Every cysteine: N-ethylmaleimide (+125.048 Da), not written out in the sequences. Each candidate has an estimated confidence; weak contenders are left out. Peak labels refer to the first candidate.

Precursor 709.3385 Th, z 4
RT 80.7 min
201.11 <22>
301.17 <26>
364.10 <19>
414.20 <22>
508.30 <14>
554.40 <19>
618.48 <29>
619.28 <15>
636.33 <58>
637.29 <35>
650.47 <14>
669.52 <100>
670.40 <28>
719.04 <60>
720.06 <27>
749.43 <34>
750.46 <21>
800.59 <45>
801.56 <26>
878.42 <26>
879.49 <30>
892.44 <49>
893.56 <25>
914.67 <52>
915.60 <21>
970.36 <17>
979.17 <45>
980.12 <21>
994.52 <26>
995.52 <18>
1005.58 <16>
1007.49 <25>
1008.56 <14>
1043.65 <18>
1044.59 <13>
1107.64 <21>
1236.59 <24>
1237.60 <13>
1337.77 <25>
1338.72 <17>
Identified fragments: y4+ or b5+ 508.30, y9++ 554.40, b11++ or y5-H2O+ 618.48, b7+ or y5+ 636.33, y11++ 669.52, y12++ 719.04, b8+ or b13++ 749.43, y13++ 800.59, b9+ 878.42, y7+ 879.49, y14++ 914.67, y15++ 979.17, y8+ 994.52, y8+ isotope 995.52, b10+ 1007.49, b10+ isotope 1008.56, y16++ 1043.65, y9+ 1107.64, y10+ 1236.59, y10+ isotope 1237.60, y11+ 1337.77, y11+ isotope 1338.72
Best hit: VHSPSGALEECYVTEIDQDKYAVR
Confidence: confident
Modified residues: only the fixed ones
Elemental formula: C123H188N32O43S
Calculated mass: 2833.3229 Da
Error: +0.7 ppm
Matched intensity: 63%
Backbone bonds with an ion: 10 of 23
Order not fixed by the main ion series: V1-L8, Q18-R24

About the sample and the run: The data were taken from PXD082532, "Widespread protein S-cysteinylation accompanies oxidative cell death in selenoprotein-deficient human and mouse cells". Species in the dataset: Homo sapiens and Mus musculus. Digestion enzyme: trypsin. Fragmentation: HCD; instrument: Orbitrap Fusion Lumos. MS2 resolution: low (0.5 m/z tolerance).